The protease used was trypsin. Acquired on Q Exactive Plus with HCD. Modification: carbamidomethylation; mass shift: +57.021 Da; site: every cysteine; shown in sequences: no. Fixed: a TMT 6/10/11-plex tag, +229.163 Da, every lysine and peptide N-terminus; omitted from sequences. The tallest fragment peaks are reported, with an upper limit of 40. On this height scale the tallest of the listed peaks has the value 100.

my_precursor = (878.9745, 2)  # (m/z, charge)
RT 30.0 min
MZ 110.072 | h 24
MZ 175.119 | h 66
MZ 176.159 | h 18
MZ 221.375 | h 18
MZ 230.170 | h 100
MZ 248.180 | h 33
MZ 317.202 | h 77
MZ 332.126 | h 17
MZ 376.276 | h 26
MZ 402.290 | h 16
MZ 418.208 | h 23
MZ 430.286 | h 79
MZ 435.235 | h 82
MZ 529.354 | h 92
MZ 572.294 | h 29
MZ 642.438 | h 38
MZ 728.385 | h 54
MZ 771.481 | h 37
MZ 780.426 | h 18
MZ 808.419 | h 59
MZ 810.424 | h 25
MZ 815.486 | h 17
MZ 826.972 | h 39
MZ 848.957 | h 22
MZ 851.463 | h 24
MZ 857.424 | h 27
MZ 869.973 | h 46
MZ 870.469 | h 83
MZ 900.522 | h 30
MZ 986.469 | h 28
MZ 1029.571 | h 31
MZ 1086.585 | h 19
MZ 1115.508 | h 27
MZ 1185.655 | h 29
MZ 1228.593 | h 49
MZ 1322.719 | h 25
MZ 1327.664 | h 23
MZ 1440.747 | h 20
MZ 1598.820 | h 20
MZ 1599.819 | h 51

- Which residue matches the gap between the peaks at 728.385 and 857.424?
  Gap: 129.039 | Match: glutamate (E) | Residue mass: 129.043

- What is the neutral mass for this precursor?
  It comes to 1755.934 Da, via (m/z − 1.00728) × 2.

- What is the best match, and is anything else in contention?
  SLVLEEEGVHPYR (0.99)

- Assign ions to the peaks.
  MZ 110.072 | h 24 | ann Imm-H
MZ 175.119 | h 66 | ann y1
MZ 176.159 | h 18 | ann unassigned
MZ 221.375 | h 18 | ann unassigned
MZ 230.170 | h 100 | ann intact tag
MZ 248.180 | h 33 | ann unassigned
MZ 317.202 | h 77 | ann b1
MZ 332.126 | h 17 | ann unassigned
MZ 376.276 | h 26 | ann unassigned
MZ 402.290 | h 16 | ann a2
MZ 418.208 | h 23 | ann y3-NH3
MZ 430.286 | h 79 | ann b2
MZ 435.235 | h 82 | ann y3
MZ 529.354 | h 92 | ann b3
MZ 572.294 | h 29 | ann y4
MZ 642.438 | h 38 | ann b4
MZ 728.385 | h 54 | ann y6
MZ 771.481 | h 37 | ann b5
MZ 780.426 | h 18 | ann unassigned
MZ 808.419 | h 59 | ann unassigned
MZ 810.424 | h 25 | ann unassigned
MZ 815.486 | h 17 | ann unassigned
MZ 826.972 | h 39 | ann unassigned
MZ 848.957 | h 22 | ann unassigned
MZ 851.463 | h 24 | ann unassigned
MZ 857.424 | h 27 | ann y7
MZ 869.973 | h 46 | ann parent-H2O++
MZ 870.469 | h 83 | ann parent-NH3++
MZ 900.522 | h 30 | ann b6
MZ 986.469 | h 28 | ann y8
MZ 1029.571 | h 31 | ann b7
MZ 1086.585 | h 19 | ann b8
MZ 1115.508 | h 27 | ann y9
MZ 1185.655 | h 29 | ann b9
MZ 1228.593 | h 49 | ann y10
MZ 1322.719 | h 25 | ann b10
MZ 1327.664 | h 23 | ann y11
MZ 1440.747 | h 20 | ann y12
MZ 1598.820 | h 20 | ann unassigned
MZ 1599.819 | h 51 | ann unassigned